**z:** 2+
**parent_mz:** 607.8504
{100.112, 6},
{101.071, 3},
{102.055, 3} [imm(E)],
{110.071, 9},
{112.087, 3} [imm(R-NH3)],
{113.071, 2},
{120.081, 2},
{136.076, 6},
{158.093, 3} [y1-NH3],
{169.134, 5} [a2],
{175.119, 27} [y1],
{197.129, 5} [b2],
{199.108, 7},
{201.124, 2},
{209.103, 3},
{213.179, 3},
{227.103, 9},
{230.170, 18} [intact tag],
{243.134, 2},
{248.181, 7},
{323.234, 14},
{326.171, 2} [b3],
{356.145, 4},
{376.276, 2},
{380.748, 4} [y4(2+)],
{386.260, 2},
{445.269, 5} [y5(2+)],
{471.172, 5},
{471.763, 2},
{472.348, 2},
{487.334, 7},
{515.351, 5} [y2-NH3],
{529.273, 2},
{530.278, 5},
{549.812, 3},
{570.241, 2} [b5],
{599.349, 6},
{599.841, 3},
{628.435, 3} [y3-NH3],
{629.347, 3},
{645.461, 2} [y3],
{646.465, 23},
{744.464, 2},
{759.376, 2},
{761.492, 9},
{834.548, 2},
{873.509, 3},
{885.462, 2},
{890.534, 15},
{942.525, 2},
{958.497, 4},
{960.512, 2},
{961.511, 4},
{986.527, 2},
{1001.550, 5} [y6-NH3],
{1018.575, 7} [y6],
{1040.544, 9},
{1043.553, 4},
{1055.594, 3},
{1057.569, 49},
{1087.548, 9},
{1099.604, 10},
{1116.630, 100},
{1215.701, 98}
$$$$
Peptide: VPEEDLK(+229.16)R 0.75; alternatively anything else 0.25
Observed mass: 1213.686 Da

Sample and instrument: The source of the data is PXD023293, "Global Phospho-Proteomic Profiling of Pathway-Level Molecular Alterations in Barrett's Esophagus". Organism of origin: Homo sapiens. Recorded for this sample: material: esophageal biopsy; multiplexed: Barrett's esophagus, paired adjacent normal and non-Barrett's control biopsies. Proteolysis was carried out with trypsin. For these measurements the instrument was Q Exactive HF-X. Processing: isotope clusters collapsed and converted to charge 1; other peaks left as measured.